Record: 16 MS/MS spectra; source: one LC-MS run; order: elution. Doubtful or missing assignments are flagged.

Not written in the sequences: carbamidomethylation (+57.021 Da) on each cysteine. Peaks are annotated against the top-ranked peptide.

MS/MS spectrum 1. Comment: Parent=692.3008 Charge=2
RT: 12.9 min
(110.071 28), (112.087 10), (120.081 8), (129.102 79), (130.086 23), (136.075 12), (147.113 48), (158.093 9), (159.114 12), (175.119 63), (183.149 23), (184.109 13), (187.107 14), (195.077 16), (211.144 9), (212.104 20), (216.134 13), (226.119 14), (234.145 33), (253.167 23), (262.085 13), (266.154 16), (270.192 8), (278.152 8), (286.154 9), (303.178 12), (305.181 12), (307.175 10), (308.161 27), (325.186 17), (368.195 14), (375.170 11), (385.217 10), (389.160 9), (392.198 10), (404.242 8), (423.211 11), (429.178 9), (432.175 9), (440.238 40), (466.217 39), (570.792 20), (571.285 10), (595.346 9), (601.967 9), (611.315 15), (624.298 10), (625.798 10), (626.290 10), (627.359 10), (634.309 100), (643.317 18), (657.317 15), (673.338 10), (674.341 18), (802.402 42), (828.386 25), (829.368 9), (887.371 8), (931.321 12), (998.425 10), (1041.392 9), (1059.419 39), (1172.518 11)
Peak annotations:
  129.102 y1-H2O
  130.086 y1-NH3
  147.113 y1
  184.109 a2
  195.077 b2-NH3
  212.104 b2
  216.134 y2-H2O
  234.145 y2
  305.181 y3
  307.175 b3-H2O
  308.161 b3-NH3
  325.186 b3
  887.371 y9
  1059.419 y11
  1172.518 y12
Peptide candidates:
- NPLGDDDASATASK with a sodium ion in place of a proton (+21.982 Da); the site is not settled (confidence 0.40)

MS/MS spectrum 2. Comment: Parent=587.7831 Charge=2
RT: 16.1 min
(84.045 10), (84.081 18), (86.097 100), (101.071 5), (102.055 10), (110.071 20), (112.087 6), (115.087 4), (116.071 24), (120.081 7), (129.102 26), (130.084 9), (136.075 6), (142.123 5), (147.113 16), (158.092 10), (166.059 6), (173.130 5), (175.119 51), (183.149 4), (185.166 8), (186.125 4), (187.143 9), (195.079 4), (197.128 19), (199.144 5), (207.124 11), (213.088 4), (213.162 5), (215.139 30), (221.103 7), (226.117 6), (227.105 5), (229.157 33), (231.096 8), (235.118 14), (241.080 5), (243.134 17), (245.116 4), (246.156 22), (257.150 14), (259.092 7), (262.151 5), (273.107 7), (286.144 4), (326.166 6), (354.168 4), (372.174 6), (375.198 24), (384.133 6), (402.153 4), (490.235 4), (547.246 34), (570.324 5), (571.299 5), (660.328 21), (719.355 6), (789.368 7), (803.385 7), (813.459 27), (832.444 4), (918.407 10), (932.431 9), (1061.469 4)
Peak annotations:
  84.045 immonium E-H2O
  86.097 immonium L/I
  102.055 immonium E
  112.087 immonium R-NH3
  158.092 y1-NH3
  175.119 y1
  215.139 a2
  231.096 int. EE-CO
  241.080 int. EE-H2O
  243.134 b2
  246.156 y2
  257.150 int. E(+14.02)L
  259.092 int. EE
  273.107 int. EE(+14.02)
  354.168 b3-H2O
  372.174 b3
  375.198 y3
  402.153 int. EEE(+14.02)
  547.246 y5
  660.328 y6
  803.385 y7
  932.431 y8
  1061.469 y9
Peptide candidates:
- IEEE(+14.02)LGDEAR (confidence 0.85)

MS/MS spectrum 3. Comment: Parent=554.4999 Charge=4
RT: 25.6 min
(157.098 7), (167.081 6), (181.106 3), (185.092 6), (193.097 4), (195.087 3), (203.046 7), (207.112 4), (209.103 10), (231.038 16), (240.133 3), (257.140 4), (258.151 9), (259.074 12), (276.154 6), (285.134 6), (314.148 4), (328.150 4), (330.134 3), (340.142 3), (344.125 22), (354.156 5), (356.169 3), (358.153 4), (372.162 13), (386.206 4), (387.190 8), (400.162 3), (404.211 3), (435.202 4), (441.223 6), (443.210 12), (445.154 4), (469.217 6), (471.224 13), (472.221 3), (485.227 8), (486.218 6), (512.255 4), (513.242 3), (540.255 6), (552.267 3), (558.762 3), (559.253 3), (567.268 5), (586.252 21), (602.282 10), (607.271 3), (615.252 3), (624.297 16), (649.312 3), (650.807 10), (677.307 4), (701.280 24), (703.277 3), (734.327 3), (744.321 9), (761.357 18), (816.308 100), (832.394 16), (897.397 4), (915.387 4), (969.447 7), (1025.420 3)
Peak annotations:
  157.098 int. PS-CO
  167.081 int. PS-H2O
  181.106 int. HA-CO
  185.092 int. PS
  195.087 int. HG
  209.103 int. HA
  257.140 int. FH-CO
  259.074 b2
  276.154 y2
  285.134 int. FH
  356.169 int. FHA
  358.153 int. HGY
  372.162 b3
  386.206 y3-H2O
  387.190 y3-NH3
  404.211 y3
  443.210 int. IVDD
  445.154 int. VDDD
  469.217 int. PSFH
  471.224 b4
  485.227 y8^2
  540.255 int. PSFHA
  558.762 y9^2
  567.268 y4
  586.252 b5
  602.282 y10^2
  607.271 y5-NH3
  624.297 y5
  650.807 y11^2
  701.280 b6
  744.321 y6-NH3
  761.357 y6
  816.308 b7
  832.394 y7
  897.397 b16-H2O^2
  915.387 b8
  969.447 y8
Peptide candidates:
- M(+15.99)E(-18.01)IVDDDVPSFHAHGYQEK (confidence 0.90)

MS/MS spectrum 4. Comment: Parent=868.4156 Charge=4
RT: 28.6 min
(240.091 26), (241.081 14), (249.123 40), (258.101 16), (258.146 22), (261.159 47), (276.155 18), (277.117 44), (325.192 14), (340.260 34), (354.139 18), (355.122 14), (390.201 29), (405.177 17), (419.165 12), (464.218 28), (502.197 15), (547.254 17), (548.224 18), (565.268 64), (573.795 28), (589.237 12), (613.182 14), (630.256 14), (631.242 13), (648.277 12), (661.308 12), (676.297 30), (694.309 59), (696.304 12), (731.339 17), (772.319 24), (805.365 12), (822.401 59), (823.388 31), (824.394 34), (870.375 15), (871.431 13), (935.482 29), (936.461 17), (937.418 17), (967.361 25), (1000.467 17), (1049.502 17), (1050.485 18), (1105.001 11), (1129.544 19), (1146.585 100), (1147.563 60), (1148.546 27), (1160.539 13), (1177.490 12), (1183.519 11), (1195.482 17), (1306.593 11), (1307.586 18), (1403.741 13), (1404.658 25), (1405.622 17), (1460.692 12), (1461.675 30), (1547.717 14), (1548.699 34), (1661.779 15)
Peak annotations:
  249.123 int. FE-CO
  258.146 y2-H2O
  261.159 int. IF
  276.155 y2
  277.117 int. FE
  340.260 b3
  354.139 int. SHE
  390.201 int. IFE
  405.177 int. FEQ
  464.218 y4
  547.254 y5-H2O
  565.268 y5
  676.297 y6-H2O
  694.309 y6
  731.339 y13^2
  805.365 y7-NH3
  822.401 y7
  935.482 y8
  1105.001 y20^2
  1129.544 y10-H2O
  1147.563 y10
  1160.539 y21-NH3^2
  1307.586 y11
  1404.658 y12
  1461.675 y13
  1548.699 y14
  1661.779 y15
Peptide candidates:
- IIIFEQENFQGHSHELSGPCPN(+0.98)LKETGMEK (confidence 0.50)

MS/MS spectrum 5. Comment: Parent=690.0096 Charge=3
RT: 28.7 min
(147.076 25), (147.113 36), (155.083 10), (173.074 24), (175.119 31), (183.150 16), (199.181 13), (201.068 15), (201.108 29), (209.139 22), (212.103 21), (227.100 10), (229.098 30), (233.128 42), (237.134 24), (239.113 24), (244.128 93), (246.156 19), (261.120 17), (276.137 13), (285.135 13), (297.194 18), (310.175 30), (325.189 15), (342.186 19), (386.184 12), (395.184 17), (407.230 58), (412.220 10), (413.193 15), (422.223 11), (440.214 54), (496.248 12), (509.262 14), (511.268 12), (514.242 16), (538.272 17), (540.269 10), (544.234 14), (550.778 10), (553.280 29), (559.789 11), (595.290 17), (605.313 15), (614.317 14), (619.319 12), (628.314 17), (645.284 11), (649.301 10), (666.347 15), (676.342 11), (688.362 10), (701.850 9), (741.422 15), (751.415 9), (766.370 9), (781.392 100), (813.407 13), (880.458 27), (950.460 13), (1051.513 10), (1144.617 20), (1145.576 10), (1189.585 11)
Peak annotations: none made
Peptide candidates: no confident match

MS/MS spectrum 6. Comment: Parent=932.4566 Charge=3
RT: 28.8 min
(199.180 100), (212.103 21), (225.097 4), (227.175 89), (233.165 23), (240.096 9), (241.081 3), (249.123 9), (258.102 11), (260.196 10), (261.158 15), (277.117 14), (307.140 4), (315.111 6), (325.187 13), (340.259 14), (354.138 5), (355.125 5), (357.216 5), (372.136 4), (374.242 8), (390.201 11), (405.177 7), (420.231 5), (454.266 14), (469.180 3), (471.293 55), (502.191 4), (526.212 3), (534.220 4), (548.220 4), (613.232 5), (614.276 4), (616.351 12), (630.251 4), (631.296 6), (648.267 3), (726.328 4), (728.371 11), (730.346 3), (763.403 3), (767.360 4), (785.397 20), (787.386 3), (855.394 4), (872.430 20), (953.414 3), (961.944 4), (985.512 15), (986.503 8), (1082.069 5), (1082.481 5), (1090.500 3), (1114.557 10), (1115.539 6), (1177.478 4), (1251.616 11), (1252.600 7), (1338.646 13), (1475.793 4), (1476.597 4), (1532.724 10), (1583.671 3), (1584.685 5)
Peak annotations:
  199.180 a2
  212.103 int. PN
  225.097 int. HS
  227.175 b2
  233.165 int. IF-CO
  249.123 int. FE-CO
  260.196 y2
  261.158 int. IF
  277.117 int. FE
  315.111 int. GPC
  325.187 int. PNL
  340.259 b3
  354.138 int. SHE
  357.216 y3-NH3
  372.136 int. CPN
  374.242 y3
  390.201 int. IFE
  405.177 int. FEQ
  454.266 y4-NH3
  471.293 y4
  534.220 int. FEQE
  728.371 y6
  785.397 y7
  855.394 y8-NH3
  872.430 y8
  961.944 y17^2
  985.512 y9
  1090.500 y19^2
  1114.557 y10
  1251.616 y11
  1338.646 y12
  1532.724 y14
Peptide candidates:
- IIIFEQEN(+0.98)FQGHSHELSGPCPNLK (confidence 0.55)
- IIIFEQENFQ(+0.98)GHSHELSGPCPNLK (confidence 0.35)

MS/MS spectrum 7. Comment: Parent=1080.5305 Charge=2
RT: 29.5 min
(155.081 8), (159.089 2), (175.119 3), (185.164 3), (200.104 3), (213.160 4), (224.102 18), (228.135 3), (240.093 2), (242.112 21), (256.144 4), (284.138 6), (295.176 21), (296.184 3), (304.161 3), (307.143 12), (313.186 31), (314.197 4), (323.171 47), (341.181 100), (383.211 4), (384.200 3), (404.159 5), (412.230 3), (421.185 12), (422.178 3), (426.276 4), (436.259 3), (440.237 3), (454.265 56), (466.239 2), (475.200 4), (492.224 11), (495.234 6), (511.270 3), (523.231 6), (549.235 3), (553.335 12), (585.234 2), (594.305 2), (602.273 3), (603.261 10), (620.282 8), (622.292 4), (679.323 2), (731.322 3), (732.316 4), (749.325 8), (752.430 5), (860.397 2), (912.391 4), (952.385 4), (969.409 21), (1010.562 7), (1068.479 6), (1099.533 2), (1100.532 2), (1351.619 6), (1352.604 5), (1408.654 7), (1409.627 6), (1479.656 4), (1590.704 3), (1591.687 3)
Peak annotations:
  155.081 b2
  159.089 immonium W
  185.164 int. VL-CO
  200.104 int. QA
  213.160 int. VL
  224.102 b3-H2O
  228.135 int. VQ
  242.112 b3
  256.144 int. PW-CO
  284.138 int. PW
  307.143 y2
  313.186 a4
  323.171 b4-H2O
  341.181 b4
  404.159 y3-NH3
  421.185 y3
  436.259 b5-H2O
  454.265 b5
  475.200 y4-NH3
  492.224 y4
  553.335 b6
  603.261 y5-NH3
  620.282 y5
  731.322 y6-H2O
  749.325 y6
  752.430 b8
  912.391 y7
  952.385 y8-NH3
  969.409 y8
  1068.479 y9
  1351.619 y11
  1479.656 y13
  1590.704 y14-NH3
Peptide candidates:
- (+26.02)-AGSVLVQAGPWVGYEQANCK (confidence 0.90)

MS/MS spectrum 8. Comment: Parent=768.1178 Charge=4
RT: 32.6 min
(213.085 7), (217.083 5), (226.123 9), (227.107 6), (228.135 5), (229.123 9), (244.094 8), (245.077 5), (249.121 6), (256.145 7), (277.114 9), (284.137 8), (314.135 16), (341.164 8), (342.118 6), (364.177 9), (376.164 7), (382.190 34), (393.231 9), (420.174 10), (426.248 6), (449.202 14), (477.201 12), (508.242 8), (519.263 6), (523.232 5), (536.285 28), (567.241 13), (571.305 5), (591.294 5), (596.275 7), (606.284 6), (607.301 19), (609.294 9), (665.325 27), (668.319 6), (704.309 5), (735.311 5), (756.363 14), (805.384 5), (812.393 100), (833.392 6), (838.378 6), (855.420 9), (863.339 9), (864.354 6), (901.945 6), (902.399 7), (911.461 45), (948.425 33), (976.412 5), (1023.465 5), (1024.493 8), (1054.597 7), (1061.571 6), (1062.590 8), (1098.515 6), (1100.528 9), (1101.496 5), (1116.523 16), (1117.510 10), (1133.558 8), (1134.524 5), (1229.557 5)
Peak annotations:
  213.085 int. DP
  217.083 int. ES
  228.135 int. VQ
  244.094 int. QD
  245.077 int. ED
  364.177 b3-H2O
  382.190 b3
  420.174 int. FEE(+14.02)
  536.285 y4
  567.241 int. FEE(+14.02)F
  607.301 b5
  665.325 y5
  812.393 y6
  833.392 b7
  911.461 y7
  948.425 b8
  1023.465 b18^2
  1116.523 b10
Peptide candidates:
- LMHPQPEDPAKESVQDENLVFEE(+14.02)FAR (confidence 0.85)

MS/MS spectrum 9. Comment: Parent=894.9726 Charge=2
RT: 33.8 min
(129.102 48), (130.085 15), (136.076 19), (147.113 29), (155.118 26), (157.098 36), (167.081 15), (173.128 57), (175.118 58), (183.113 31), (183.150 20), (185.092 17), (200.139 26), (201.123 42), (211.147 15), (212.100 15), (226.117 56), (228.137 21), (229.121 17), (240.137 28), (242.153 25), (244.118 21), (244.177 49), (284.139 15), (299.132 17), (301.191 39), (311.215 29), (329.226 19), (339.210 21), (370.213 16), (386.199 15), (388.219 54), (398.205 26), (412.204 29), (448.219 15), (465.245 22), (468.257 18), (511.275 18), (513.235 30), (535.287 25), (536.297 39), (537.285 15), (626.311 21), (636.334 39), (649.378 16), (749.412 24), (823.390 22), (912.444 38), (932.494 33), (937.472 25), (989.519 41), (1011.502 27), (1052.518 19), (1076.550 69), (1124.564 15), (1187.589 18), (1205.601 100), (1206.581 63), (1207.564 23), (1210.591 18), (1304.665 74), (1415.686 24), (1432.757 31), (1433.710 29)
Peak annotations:
  129.102 a2
  157.098 b2
  175.118 y1
  226.117 b3-H2O
  448.219 y3-NH3
  465.245 y3
  468.257 int. PWLA
  649.378 y5
  932.494 y7
  937.472 b10-NH3
  989.519 y8
  1076.550 y9
  1187.589 y10-H2O
  1205.601 y10
  1304.665 y11
  1415.686 y12-NH3
Peptide candidates:
- VGSIQVESGPWLAFE(+14.02)R (confidence 0.90)

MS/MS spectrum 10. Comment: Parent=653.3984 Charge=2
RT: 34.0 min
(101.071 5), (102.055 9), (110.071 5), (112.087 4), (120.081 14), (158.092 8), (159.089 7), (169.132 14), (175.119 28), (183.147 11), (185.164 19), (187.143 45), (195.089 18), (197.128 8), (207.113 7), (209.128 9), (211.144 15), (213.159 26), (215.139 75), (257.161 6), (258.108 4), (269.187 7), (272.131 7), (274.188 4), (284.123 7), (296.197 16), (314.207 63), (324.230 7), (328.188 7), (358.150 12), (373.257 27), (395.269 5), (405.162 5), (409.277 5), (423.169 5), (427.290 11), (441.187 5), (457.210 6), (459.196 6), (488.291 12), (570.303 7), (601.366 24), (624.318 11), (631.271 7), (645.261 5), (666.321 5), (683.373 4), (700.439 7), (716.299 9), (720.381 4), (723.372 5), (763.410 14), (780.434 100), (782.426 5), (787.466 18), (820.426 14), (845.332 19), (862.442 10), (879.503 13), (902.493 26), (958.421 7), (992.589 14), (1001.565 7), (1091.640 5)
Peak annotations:
  112.087 immonium R-NH3
  158.092 y1-NH3
  175.119 y1
  183.147 int. PL-CO
  185.164 int. LV-CO
  187.143 a2
  197.128 b2-H2O
  211.144 int. PL
  213.159 int. LV
  215.139 b2
  272.131 y2
  296.197 b3-H2O
  314.207 b3
  409.277 b4-H2O
  427.290 b4
  457.210 y4
  488.291 y9-NH3^2
  570.303 y5
  683.373 y6
  763.410 y7-NH3
  780.434 y7
  879.503 y8
  992.589 y9
  1091.640 y10
Peptide candidates:
- TLVLVPLLANN(-17.03)R (confidence 0.45)
- TLVLVPLLAN(-17.03)NR (confidence 0.30)

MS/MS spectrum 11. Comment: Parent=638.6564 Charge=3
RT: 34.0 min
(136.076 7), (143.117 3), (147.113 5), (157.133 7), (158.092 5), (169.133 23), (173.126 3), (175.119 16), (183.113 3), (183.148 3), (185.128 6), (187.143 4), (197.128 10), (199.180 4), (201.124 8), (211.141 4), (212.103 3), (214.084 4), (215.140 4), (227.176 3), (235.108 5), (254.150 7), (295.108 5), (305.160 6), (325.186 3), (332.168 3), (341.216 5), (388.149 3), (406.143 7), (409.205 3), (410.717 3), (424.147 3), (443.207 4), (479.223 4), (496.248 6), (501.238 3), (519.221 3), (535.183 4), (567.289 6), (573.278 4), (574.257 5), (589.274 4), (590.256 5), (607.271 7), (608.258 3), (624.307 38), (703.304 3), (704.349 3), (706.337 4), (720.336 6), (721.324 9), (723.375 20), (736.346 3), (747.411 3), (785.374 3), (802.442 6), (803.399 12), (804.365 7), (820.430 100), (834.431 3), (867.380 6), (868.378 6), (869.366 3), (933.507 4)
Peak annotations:
  157.133 a2
  158.092 y1-NH3
  169.133 int. PV-CO
  175.119 y1
  185.128 b2
  197.128 int. PV
  199.180 int. IL-CO
  227.176 int. IL
  235.108 int. SF
  254.150 int. PVG
  295.108 int. FM(+15.99)
  305.160 y2-NH3
  325.186 int. PVGA
  410.717 y8^2
  479.223 y4-NH3
  496.248 y4
  567.289 y5
  574.257 b5
  624.307 y6
  703.304 b6-H2O
  721.324 b6
  723.375 y7
  803.399 y8-NH3
  820.430 y8
  933.507 y9
Peptide candidates:
- LAMQ(+0.98)EFM(+15.99)ILPVGASSFR (confidence 0.95)

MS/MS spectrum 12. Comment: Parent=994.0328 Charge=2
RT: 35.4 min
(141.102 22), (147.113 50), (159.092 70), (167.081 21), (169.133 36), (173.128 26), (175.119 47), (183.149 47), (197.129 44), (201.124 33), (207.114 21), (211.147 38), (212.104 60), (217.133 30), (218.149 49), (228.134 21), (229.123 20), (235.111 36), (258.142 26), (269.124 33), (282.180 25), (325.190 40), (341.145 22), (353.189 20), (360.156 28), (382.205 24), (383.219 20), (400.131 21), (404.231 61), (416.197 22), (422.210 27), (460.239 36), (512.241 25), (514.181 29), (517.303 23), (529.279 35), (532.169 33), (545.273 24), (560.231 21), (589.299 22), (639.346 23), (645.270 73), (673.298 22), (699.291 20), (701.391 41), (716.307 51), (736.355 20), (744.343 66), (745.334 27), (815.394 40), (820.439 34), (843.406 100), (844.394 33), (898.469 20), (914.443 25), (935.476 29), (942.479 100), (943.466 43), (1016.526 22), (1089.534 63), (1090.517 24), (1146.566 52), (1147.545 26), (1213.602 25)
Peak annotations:
  147.113 y1
  159.092 immonium W
  167.081 b2-CH4SO
  201.124 y2-NH3
  218.149 y2
  269.124 int. GPN
  325.190 int. PNL
  404.231 y3
  416.197 int. FGPN
  517.303 y4
  673.298 b6
  744.343 b7
  843.406 b8
  942.479 b9
  1089.534 b10
  1146.566 b11
Peptide candidates:
- M(+15.99)T(-18.01)NTNLAVVFGPNLLWAK (confidence 0.40)
- M(+15.99)TNT(-18.01)NLAVVFGPNLLWAK (confidence 0.40)

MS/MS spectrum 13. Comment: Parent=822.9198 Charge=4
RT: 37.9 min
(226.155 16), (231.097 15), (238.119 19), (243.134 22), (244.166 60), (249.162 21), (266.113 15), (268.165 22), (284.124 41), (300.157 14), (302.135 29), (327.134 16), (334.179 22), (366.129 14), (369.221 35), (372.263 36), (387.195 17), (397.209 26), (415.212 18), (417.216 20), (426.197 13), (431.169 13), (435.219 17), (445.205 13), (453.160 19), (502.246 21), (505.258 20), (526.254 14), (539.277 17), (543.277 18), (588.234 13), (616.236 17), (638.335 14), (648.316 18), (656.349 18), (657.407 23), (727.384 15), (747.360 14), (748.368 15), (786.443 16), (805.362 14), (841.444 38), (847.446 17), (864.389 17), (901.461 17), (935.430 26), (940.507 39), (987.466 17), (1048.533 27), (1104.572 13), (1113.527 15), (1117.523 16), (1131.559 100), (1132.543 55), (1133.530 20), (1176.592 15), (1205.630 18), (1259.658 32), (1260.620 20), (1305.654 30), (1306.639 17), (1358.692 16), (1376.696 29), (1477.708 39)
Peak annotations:
  268.165 b3-H2O
  366.129 int. SDY
  387.195 y3-NH3
  397.209 b4-H2O
  415.212 b4
  426.197 int. YYV
  453.160 int. YSSD
  505.258 y4
  526.254 b5-NH3
  543.277 b5
  638.335 b6-H2O
  648.316 y5
  656.349 b6
  727.384 b7
  841.444 b8
  864.389 y7
  935.430 y8
  940.507 b9
  987.466 y17^2
  1113.527 y10-H2O
  1131.559 y10
  1259.658 y11
  1358.692 y12
Peptide candidates:
- VSVEQIANVVLYSSDYYVKPVASEE(+14.02)TQEK (confidence 0.75)
- VSVEQIANVVLYSSDYYVKPVASEETQE(+14.02)K (confidence 0.05)

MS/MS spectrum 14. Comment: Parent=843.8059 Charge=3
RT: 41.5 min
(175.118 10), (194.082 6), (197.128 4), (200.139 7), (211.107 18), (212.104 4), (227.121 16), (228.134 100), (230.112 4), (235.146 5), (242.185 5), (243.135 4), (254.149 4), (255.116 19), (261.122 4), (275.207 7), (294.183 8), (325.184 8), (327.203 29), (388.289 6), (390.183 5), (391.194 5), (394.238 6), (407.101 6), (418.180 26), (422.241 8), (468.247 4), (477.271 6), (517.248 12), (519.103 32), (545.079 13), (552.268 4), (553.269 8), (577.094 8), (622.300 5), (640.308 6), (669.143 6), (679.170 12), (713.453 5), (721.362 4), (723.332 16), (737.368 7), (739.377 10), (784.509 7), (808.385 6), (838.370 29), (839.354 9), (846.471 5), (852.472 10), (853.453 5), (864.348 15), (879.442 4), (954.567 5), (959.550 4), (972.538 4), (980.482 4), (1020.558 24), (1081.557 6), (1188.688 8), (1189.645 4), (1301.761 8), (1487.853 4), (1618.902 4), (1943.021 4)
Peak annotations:
  200.139 a2
  211.107 b2-NH3
  228.134 b2
  254.149 int. PVG
  275.207 y2
  325.184 int. PVGA
  327.203 b3
  388.289 y3
  391.194 int. QVY
  422.241 int. PPVGA
  1020.558 y19^2
  1188.688 y10
  1301.761 y11
  1487.853 y13
  1618.902 y14
Peptide candidates:
- VQVYPPVGAMSVLTQLQ(+0.98)ESLLKK (confidence 0.45)
- VQVYPPVGAMSVLTQ(+0.98)LQESLLKK (confidence 0.40)

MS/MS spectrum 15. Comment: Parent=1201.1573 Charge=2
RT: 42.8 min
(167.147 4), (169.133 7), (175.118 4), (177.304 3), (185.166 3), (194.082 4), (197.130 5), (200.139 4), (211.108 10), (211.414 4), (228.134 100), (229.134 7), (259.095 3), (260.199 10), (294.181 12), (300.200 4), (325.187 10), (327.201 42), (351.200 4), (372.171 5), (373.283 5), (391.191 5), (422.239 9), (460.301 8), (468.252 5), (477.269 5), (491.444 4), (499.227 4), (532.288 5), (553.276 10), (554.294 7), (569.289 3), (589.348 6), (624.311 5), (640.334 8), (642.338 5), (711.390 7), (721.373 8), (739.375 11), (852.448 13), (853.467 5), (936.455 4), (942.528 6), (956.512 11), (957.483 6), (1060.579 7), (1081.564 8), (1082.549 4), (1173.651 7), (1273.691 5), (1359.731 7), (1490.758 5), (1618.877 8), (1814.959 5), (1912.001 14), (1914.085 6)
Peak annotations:
  200.139 a2
  211.108 b2-NH3
  228.134 b2
  260.199 y2
  294.181 int. PPV
  325.187 int. PVGA
  327.201 b3
  351.200 int. PPVG
  373.283 y3
  422.239 int. PPVGA
  460.301 y4
  553.276 int. PPVGAM
  589.348 y5
  942.528 y8-NH3
  956.512 y18^2
  1060.579 y9
  1173.651 y10
  1618.877 y15
  1814.959 y17
  1912.001 y18
Peptide candidates:
- VQVYPPVGAMSVLTQLQ(+0.98)ESLLK (confidence 0.50)
- VQVYPPVGAMSVLTQ(+0.98)LQESLLK (confidence 0.35)

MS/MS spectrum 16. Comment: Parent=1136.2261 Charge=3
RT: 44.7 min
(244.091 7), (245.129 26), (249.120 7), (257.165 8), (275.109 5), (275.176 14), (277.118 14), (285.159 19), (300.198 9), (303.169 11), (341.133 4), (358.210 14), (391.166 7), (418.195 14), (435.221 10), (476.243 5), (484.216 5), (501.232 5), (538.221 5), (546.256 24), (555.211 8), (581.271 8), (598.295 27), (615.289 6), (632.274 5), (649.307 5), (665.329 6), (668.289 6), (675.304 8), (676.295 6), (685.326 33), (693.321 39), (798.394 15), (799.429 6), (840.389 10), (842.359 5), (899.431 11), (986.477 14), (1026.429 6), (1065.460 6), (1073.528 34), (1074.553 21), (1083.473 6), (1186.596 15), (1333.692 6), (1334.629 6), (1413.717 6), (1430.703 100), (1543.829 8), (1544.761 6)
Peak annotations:
  244.091 int. DQ
  245.129 int. PF
  249.120 int. FE-CO
  275.176 a2
  277.118 int. FE
  285.159 b2-H2O
  303.169 b2
  358.210 int. LPF
  418.195 b3
  435.221 int. FLSS
  484.216 y3-NH3
  546.256 b4
  581.271 y4-NH3
  598.295 y4
  665.329 a5
  675.304 b5-H2O
  676.295 b5-NH3
  685.326 y5
  693.321 b5
  840.389 b6
  986.477 y8
  1065.460 b9-H2O
  1073.528 y9
  1083.473 b9
  1186.596 y10
  1333.692 y11
  1413.717 y12-NH3
  1430.703 y12
  1543.829 y13
Peptide candidates:
- (+42.01)-LFDQFFGEGLFEYDLLPFLSSTISPYYR (confidence 0.90)

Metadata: The sample is from Mus musculus. Conditions of this sample: strain: C57BL/6J; material: retina; extract: global proteome (no glycan enrichment). The digest was prepared with trypsin. Fragmentation was carried out by HCD, with LTQ Orbitrap Velos as the instrument.